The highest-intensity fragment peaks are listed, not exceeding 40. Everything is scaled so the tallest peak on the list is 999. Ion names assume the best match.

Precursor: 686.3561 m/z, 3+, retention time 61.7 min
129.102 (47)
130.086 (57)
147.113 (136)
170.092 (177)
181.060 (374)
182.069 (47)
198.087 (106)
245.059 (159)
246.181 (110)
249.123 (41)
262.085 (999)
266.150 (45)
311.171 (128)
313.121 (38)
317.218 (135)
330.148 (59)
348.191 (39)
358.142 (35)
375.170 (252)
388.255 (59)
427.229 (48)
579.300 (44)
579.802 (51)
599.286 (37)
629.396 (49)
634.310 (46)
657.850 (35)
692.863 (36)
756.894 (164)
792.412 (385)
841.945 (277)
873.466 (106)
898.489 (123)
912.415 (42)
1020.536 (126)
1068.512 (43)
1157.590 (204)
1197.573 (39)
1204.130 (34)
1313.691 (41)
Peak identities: 129.10: y1-H2O+, 130.09: y1-NH3+, 147.11: y1+, 198.09: b2-CH4SO+, 245.06: b2-NH3+, 246.18: y2+, 262.09: b2+, 311.17: b3-CH4SO+, 317.22: y3+, 358.14: b3-NH3+, 375.17: b3+, 388.26: y4+, 579.30: y10++, 579.80: y10++ M+1, 629.40: y6+, 692.86: y13++, 756.89: y15++, 792.41: y16++, 841.95: y17++, 873.47: y8+, 898.49: y18++, 1020.54: y9+, 1157.59: y10+, 1313.69: y12+
Best candidate: NM[Oxidation]IVAGAAGVHFEDQLAAVK - 0.99
Mods: oxidation on M2
Elemental formula: C90H145N25O28S
Calculated mass: 2056.0412 Da
Intensity explained: 77%
Bonds covered: 14 of 19
Species: Candidatus Thiodictyon
Neutral mass: 2056.046 Da
Residues the ladder does not order: N1-M2, G6-A7, G9-V10, E13-D14, Q15-L16

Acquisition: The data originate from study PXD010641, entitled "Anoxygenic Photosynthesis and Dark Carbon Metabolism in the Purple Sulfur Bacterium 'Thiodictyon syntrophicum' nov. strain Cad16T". The material is from Candidatus Thiodictyon syntrophicum str. Cad16. The sample: strain: Cad16T; genome: GCA_002813775.1; material: cells from in situ dialysis bag culture; medium: autotrophic Pfennig's medium II; setting: Lake Cadagno chemocline, in situ. The proteins had been digested by trypsin. Precursors were fragmented using HCD; instrument: Q Exactive.